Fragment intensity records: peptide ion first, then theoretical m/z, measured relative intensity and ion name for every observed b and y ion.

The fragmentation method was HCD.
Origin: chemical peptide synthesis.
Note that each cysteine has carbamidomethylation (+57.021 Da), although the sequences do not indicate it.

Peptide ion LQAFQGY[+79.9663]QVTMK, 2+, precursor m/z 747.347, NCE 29
147.113 / 14 (y1)
242.150 / 100 (b2)
278.153 / 11 (y2)
313.187 / 57 (b3)
379.201 / 24 (y3)
460.255 / 10 (b4)
478.269 / 7 (y4)
517.722 / 4 (y8 2+)
588.314 / 4 (b5)
591.257 / 4 (y9 2+)
606.328 / 8 (y5)
849.358 / 11 (y6)
906.379 / 67 (y7)
1016.424 / 14 (b8)
1034.438 / 8 (y8)
1181.506 / 45 (y9)
1252.543 / 85 (y10)

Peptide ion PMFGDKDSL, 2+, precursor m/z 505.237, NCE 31
132.102 / 12 (y1)
219.134 / 12 (y2)
229.101 / 64 (b2)
376.169 / 5 (b3)
396.173 / 5 (b7 2+)
439.689 / 3 (b8 2+)
462.256 / 19 (y4)
548.217 / 7 (b5)
577.283 / 9 (y5)
634.304 / 43 (y6)
781.373 / 100 (y7)
791.339 / 7 (b7)
878.371 / 5 (b8)
912.413 / 51 (y8)

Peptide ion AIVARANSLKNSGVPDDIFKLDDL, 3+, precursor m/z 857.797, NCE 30
132.102 / 5 (y1)
185.128 / 24 (b2)
247.129 / 10 (y2)
284.197 / 8 (b3)
362.156 / 3 (y3)
392.227 / 3 (b8 2+)
475.240 / 3 (y4)
511.335 / 8 (b5)
512.817 / 3 (b10 2+)
569.838 / 22 (b11 2+)
582.372 / 8 (b6)
595.801 / 15 (y10 2+)
603.335 / 31 (y5)
613.354 / 20 (b12 2+)
641.865 / 8 (b13 2+)
691.399 / 27 (b14 2+)
696.415 / 17 (b7)
717.362 / 7 (y13 2+)
750.403 / 24 (y6)
783.447 / 27 (b8)
797.439 / 8 (b16 2+)
838.430 / 3 (y15 2+)
854.952 / 17 (b17 2+)
863.487 / 12 (y7)
896.531 / 97 (b9)
911.495 / 12 (b18 2+)
978.514 / 12 (y8)
985.029 / 10 (b19 2+)
1024.626 / 20 (b10)
1049.076 / 7 (b20 2+)
1093.541 / 5 (y9)
1190.594 / 100 (y10)
1346.684 / 8 (y12)
1381.791 / 14 (b14)
1547.759 / 5 (y14)

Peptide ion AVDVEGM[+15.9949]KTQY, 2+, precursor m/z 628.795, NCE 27
171.113 / 45 (b2)
182.081 / 17 (y1)
286.140 / 100 (b3)
310.140 / 7 (y2)
385.208 / 18 (b4)
411.187 / 2 (y3)
436.695 / 2 (y7 2+)
474.229 / 3 (b9 2+)
514.251 / 8 (b5)
538.258 / 2 (b10 2+)
539.282 / 15 (y4)
543.742 / 2 (y9 2+)
571.272 / 2 (b6)
593.276 / 1 (y10 2+)
686.318 / 6 (y5)
718.308 / 3 (b7)
743.339 / 51 (y6)
846.403 / 3 (b8)
872.382 / 49 (y7)
947.450 / 13 (b9)
971.450 / 16 (y8)
1075.509 / 7 (b10)
1086.477 / 41 (y9)